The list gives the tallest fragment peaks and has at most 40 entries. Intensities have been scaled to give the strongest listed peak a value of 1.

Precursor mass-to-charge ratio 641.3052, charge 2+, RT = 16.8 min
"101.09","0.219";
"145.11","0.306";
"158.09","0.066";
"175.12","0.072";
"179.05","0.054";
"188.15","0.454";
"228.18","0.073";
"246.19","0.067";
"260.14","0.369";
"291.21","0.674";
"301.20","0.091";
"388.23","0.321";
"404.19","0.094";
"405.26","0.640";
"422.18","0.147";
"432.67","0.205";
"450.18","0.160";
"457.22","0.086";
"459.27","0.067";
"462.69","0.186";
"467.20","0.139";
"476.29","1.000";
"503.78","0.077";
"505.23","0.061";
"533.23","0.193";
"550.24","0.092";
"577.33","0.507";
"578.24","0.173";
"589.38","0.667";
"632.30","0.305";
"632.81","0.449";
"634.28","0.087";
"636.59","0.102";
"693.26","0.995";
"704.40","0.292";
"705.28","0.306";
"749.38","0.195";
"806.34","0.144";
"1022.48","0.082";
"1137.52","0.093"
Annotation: 145.11 tag ion; 158.09 y_1-NH3; 175.12 y_1; 260.14 b_1; 404.19 b_3; 505.23 a_4; 533.23 b_4; 577.33 y_5; 632.30 p-H2O 2+; 632.81 p-H2O 2+ isotope; 705.28 b_6; 749.38 y_7; 1022.48 y_10
Possible sequences: {"[+144.1021]-DSGEGDTTSLR": "99%"}
Modifications: an iTRAQ 4-plex tag on the N-terminus; Molecular formula: C47[13C]3H84N15[15N]O23; Error: -0.6 ppm; From protein: Ankyrin-1 (ANK1, P16157); Taxon: Homo sapiens

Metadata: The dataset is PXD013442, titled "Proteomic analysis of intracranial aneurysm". The analysed material came from Homo sapiens. The study examines the proteomic basis of intracranial aneurysm formation, rupture and subsequent cerebral vasospasm. Pooled brain vessel tissue and serum from three patient subgroups with intracranial aneurysm and a control group without cerebrovascular disorder were compared by iTRAQ labelling, with each run holding all four groups. Sample conditions: material: brain vessel tissue; groups in itraq mix: control and three intracranial aneurysm subgroups (pooled). Enzyme: trypsin. How were the spectra acquired? On LTQ Orbitrap, using HCD.